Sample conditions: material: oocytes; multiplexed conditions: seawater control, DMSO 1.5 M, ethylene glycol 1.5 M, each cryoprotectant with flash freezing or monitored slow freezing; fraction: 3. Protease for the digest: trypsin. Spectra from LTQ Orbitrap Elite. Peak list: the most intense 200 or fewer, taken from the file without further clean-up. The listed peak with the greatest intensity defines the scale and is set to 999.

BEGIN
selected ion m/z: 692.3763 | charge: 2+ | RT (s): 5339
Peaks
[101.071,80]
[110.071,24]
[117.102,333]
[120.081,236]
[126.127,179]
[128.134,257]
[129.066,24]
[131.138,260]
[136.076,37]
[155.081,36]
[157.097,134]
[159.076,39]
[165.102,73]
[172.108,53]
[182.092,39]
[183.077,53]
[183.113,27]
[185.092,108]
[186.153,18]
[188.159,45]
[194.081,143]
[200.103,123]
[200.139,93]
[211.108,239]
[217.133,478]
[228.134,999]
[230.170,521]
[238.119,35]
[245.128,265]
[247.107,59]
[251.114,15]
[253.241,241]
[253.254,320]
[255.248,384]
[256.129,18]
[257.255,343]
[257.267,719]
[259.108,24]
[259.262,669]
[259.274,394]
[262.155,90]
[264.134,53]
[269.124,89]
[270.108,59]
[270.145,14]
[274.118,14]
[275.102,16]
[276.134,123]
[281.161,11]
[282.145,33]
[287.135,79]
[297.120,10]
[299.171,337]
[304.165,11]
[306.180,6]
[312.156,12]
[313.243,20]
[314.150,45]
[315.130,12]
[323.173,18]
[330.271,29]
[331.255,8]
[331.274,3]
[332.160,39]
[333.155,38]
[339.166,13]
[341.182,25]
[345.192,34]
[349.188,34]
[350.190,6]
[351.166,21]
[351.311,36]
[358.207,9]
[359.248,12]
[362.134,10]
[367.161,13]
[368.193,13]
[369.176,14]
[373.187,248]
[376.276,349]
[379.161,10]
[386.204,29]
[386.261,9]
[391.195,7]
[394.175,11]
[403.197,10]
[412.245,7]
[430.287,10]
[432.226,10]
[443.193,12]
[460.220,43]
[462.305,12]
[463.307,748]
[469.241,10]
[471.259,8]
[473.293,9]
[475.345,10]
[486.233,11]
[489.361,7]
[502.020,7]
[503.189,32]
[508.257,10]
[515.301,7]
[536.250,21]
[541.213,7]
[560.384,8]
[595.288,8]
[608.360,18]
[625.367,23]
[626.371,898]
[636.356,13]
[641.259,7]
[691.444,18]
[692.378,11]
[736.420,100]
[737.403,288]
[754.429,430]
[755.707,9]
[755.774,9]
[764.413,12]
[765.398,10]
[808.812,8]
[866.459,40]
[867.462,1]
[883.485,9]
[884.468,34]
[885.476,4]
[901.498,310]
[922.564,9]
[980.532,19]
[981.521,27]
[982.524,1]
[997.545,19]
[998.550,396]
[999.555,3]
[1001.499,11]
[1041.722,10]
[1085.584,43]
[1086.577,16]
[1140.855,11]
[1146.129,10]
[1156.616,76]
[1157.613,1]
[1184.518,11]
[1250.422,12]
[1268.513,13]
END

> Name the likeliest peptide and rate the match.
VQASPFQYSK[TMT6plex] 99%

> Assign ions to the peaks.
- 101.071: Imm-Q
- 120.081: Imm-F
- 126.127: tag reporter
- 128.134: tag reporter
- 131.138: tag reporter
- 136.076: Imm-Y
- 157.097: internal SP-CO
- 159.076: internal AS
- 172.108: internal QA-CO
- 185.092: internal SP
- 200.103: internal QA
- 200.139: a2
- 211.108: b2-NH3
- 217.133: internal PF-CO
- 228.134: b2
- 230.170: tag ion
- 238.119: internal ASP-H2O
- 245.128: internal PF
- 256.129: internal ASP
- 269.124: internal QAS-H2O
- 276.134: internal FQ
- 281.161: b3-H2O
- 282.145: b3-NH3
- 287.135: internal QAS
- 299.171: b3
- 314.150: internal SPF-H2O
- 332.160: internal SPF
- 358.207: a4
- 359.248: y1-NH3
- 368.193: b4-H2O
- 369.176: b4-NH3
- 373.187: internal PFQ
- 376.276: y1
- 379.161: internal QYS
- 386.204: b4
- 403.197: internal ASPF
- 460.220: internal SPFQ
- 463.307: y2
- 536.250: internal PFQY
- 608.360: y3-H2O
- 626.371: y3
- 692.378: p 2+
- 736.420: y4-H2O
- 737.403: y4-NH3
- 754.429: y4
- 883.485: y5-H2O
- 884.468: y5-NH3
- 885.476: y5-NH3 iso1
- 901.498: y5
- 980.532: y6-H2O
- 981.521: y6-NH3
- 982.524: y6-NH3 iso1
- 998.550: y6
- 999.555: y6 iso1
- 1085.584: y7
- 1156.616: y8
- 1157.613: y8 iso1

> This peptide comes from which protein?
Vitellogenin (MGAL_10B083961, A0A8B6F3S5), residues 2388 to 2397.

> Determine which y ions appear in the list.
y1, y2, y3, y4, y5, y6, y7 and y8.

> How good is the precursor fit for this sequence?
The expected m/z is 692.3771, making the error -1.2 ppm.

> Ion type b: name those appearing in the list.
b2, b3 and b4.